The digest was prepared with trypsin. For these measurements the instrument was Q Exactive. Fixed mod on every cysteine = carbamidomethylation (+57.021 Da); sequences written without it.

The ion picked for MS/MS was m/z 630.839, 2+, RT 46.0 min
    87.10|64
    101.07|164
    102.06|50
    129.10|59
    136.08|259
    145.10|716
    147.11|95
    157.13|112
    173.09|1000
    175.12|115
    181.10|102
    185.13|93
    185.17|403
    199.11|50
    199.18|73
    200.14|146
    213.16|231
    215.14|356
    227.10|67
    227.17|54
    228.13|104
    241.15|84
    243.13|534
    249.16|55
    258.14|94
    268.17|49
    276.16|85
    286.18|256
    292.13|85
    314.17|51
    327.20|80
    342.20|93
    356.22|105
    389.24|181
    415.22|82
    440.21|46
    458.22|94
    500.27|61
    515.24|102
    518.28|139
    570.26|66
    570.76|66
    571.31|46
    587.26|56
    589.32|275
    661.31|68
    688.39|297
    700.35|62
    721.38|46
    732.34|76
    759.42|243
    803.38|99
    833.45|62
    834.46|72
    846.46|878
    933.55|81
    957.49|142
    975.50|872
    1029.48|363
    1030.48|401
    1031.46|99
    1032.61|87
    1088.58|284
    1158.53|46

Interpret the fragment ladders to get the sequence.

Taking the precursor at m/z 630.839 with its charge of 2+, we get a neutral mass of 1259.663 Da.

Series: y; read from: C-terminus; start: water plus a proton (19.018):
y1 147.11: +128.09 = K
y2 276.16: +129.05 = E
y3 389.24: +113.08 = L/I
y4 518.28: +129.04 = E
y5 589.32: +71.04 = A
y6 688.39: +99.07 = V
y7 759.42: +71.03 = A
y8 846.46: +87.04 = S
y9 975.50: +129.04 = E
y10 1088.58: +113.08 = L/I
Interval from the last y ion to the full peptide (MH+): 172.09 = a gap, perhaps A + T

b ions in order from the N-terminus, measured from a proton (1.007):
b2 173.09: +172.08 = a gap, perhaps A + T
b3 286.18: +113.09 = L/I
b4 415.22: +129.04 = E

The steps fix <172.08>LESAVAELEK, where a mass stands for residues that they leave open. L stands for leucine or isoleucine, which have the same mass.

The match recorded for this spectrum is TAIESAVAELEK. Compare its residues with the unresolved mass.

TA weighs 172.085, for the gap of 172.08.
The whole peptide comes to 1259.661 Da, against 1259.663 measured.

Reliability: 99%
Annotation: {"b2": 173.09, "y8": 846.46, "y9": 975.50, "a2": 145.10, "IE internal": 243.13, "IE-CO internal": 215.14, "y6": 688.39, "y10": 1088.58, "y5": 589.32, "b3": 286.18, "y7": 759.42, "y3": 389.24, "y9-H2O": 957.49, "y4": 518.28, "AI-CO internal": 157.13, "y1": 147.11, "y2-H2O": 258.14, "AI internal": 185.13, "y2": 276.16, "b4": 415.22, "y4-H2O": 500.27, "y1-H2O": 129.10, "AIE internal": 314.17, "immonium E": 102.06, "b3-H2O": 268.17, "y5-H2O": 571.31}